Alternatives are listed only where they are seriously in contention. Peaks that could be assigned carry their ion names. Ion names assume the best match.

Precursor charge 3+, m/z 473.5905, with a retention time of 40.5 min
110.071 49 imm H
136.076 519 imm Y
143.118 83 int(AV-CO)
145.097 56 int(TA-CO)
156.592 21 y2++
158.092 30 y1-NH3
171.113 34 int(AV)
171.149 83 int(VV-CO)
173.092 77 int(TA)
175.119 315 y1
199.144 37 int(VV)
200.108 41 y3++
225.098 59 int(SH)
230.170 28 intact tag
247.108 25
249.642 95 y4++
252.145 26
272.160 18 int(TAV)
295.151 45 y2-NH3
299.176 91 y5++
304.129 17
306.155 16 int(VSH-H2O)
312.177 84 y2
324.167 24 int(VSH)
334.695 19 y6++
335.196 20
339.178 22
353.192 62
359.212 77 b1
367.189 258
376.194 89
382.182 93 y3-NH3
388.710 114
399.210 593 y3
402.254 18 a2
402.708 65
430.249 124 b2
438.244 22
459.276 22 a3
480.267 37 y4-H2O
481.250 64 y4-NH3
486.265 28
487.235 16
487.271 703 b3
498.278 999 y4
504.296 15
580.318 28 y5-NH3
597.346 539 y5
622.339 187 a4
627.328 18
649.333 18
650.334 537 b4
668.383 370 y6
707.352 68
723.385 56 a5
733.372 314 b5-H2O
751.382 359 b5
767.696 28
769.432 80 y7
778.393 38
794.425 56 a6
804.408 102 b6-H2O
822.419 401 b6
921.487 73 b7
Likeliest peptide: (tmt)-EAGYTAVVSHR (secure)
Modified residues: a TMT 6/10/11-plex tag on the N-terminus; Formula: C59[13C]4H100N17[15N]O19; Mass error: -1.4 ppm; Explained intensity: 89%; Backbone bonds with an ion: 10 of 10; Protein: Enolase (eno, A0A171JAF8); Organism: Lacticaseibacillus rhamnosus; Observed mass: 1417.750 Da

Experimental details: Sampled organism(s): Lacticaseibacillus rhamnosus. Sample conditions: strain: BS-Pro-8 (KCTC 15876BP); material: bacterial vesicles (extracellular vesicles and cell-derived vesicles, pooled); method: TMT 6-plex, nano-LC C18, Orbitrap Exploris 480; tmt channels: extracellular vesicles and cell-derived vesicles. The digesting enzyme was trypsin. Precursor fragmentation: HCD.